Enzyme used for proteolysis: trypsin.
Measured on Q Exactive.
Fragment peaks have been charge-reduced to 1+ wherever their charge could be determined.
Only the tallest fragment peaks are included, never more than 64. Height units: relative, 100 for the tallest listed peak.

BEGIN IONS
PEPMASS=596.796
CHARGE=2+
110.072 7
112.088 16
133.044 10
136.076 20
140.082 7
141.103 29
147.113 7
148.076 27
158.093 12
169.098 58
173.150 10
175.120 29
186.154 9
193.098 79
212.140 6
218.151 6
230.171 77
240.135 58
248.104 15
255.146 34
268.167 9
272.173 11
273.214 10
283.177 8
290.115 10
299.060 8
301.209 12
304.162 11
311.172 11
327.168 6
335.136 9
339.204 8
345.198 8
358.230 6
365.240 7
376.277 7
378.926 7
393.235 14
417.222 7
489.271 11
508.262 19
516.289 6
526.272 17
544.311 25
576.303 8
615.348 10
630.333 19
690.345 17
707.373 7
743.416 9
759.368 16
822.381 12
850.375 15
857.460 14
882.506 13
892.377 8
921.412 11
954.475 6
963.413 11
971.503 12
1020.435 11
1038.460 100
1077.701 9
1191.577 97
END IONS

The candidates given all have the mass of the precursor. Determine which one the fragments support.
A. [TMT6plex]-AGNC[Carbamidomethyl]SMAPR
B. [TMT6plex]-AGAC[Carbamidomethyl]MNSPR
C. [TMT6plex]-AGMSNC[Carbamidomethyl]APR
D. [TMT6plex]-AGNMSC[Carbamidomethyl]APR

Candidate C: [TMT6plex]-AGMSNC[Carbamidomethyl]APR. How many b and y ions match? 7 for A, 6 for B, 10 for C and 8 for D.

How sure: very likely, 90%
Ions assigned:
- Imm-R-NH3, 112.088
- Imm-C(cam), 133.044
- y1-NH3, 158.093
- y1, 175.120
- intact tag, 230.171
- y2-NH3, 255.146
- y2, 272.173
- a1, 273.214
- b1, 301.209
- b2, 358.230
- b3, 489.271
- b4, 576.303
- b5, 690.345
- a6, 822.381
- b6, 850.375
- y8, 892.377
- b7, 921.412